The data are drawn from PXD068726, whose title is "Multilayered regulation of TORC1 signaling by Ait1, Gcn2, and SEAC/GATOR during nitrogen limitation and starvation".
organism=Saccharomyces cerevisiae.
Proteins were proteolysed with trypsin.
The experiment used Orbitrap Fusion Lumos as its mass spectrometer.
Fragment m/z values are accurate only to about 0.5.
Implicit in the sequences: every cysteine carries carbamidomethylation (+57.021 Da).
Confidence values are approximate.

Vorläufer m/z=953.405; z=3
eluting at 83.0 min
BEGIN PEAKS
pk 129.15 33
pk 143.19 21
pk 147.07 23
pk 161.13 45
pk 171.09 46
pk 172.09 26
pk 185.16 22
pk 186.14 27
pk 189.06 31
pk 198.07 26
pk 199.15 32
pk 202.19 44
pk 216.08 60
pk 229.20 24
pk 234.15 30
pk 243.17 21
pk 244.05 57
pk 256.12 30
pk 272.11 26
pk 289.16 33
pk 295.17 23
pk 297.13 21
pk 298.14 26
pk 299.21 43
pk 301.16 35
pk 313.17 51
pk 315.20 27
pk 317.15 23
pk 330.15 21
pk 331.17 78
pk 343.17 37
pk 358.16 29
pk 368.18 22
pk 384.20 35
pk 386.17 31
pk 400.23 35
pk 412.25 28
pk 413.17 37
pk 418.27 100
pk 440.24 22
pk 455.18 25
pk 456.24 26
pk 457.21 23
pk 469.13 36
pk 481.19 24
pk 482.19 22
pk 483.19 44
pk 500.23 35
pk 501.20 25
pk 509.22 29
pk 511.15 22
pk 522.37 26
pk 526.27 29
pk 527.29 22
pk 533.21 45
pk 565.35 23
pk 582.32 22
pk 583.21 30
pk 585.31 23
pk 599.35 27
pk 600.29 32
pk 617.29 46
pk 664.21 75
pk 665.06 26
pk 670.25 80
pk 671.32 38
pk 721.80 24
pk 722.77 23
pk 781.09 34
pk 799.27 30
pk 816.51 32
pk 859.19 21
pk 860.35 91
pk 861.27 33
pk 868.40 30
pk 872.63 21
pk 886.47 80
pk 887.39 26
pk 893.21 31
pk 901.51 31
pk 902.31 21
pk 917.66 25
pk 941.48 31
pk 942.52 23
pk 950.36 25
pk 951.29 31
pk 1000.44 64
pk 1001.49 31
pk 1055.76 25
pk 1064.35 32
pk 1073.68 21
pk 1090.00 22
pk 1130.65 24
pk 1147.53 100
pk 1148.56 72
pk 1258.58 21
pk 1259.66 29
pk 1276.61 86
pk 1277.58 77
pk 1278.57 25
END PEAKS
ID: TSQSNVGDAVGNADS(ph)VEFNSEHDSPSK
ID confidence: secure, 98%
Modifications: phosphorylation on S15
Theoretical neutral mass: 2857.1676 Da
Bonds covered: 17 of 26
Protein match: Myo-inositol transporter 1 (ITR1, P30605)
Residues: 12-38
Stretches of unproven order: T1-S2, S4-V6, G7-A9, G11-N12, A13-V16
Ions assigned: 147.07 -> y1; 234.15 -> y2; 331.17 -> y3; 418.27 -> y4; 533.21 -> y5; 670.25 -> y6; 799.27 -> y7; 886.47 -> y8; 1000.44 -> y9; 1147.53 -> y10; 1276.61 -> y11; 950.36 -> y17^2+; 189.06 -> b2; 317.15 -> b3; 617.29 -> b6; 860.35 -> b9; 1130.65 -> b12; 129.15 -> y1-18; 1258.58 -> y11-18; 171.09 -> b2-18; 500.23 -> b5-18; 599.35 -> b6-18; 161.13 -> a2; 289.16 -> a3; 400.23 -> y7^2+ or y4-18; 941.48 -> b10-18 or y17-18^2+; 671.32 -> y6 iso1; 861.27 -> b9 iso1; 887.39 -> y8 iso1; 1001.49 -> y9 iso1; 1148.56 -> y10 iso1; 1277.58 -> y11 iso1